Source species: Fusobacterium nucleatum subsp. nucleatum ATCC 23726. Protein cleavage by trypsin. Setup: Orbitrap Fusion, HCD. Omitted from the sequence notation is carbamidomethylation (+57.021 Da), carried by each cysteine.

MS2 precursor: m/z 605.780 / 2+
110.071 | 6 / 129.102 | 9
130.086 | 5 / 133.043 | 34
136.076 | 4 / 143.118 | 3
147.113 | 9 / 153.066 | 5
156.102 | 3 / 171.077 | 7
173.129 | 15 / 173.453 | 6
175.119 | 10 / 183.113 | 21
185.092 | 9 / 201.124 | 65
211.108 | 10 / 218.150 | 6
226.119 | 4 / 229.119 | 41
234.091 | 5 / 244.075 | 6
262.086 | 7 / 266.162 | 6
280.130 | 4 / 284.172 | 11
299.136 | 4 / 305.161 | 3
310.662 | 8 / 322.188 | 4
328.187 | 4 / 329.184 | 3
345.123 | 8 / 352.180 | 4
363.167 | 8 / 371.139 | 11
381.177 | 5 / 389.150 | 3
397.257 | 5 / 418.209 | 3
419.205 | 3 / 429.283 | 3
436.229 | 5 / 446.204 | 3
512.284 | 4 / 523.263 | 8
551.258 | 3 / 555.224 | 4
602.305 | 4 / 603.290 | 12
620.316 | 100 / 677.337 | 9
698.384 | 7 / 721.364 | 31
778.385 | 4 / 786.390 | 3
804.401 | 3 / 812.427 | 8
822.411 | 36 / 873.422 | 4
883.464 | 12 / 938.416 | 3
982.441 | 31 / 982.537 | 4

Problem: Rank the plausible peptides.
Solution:
* EVCTTPSNFR - very high, 99%

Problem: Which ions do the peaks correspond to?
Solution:
y1: 175.119
y2: 322.188
y3: 436.229
y4: 523.263
y5: 620.316
y5++: 310.662
y6: 721.364
y7: 822.411
y8: 982.441
b2: 229.119
b3: 389.150
y2-NH3: 305.161
y3-NH3: 419.205
y5-H2O: 602.305
y5-NH3: 603.290
y6-H2O++: 352.180
y7-H2O: 804.401
b2-H2O: 211.108
b3-H2O: 371.139
a2: 201.124
PS internal: 185.092
CT-CO internal: 234.091
CT-H2O internal: 244.075
CT internal: 262.086
PSN internal: 299.136
PSNF internal: 446.204
imm C(cam): 133.043
Further peaks fit a co-eluting peptide: VEVANSVDLHK, charge 2, m/z 605.83; its peaks: y1 147.113, y2 284.172, b3 328.187, y3 397.257, y4 512.284, y6 698.384, y7 812.427, y8 883.464, y9 982.537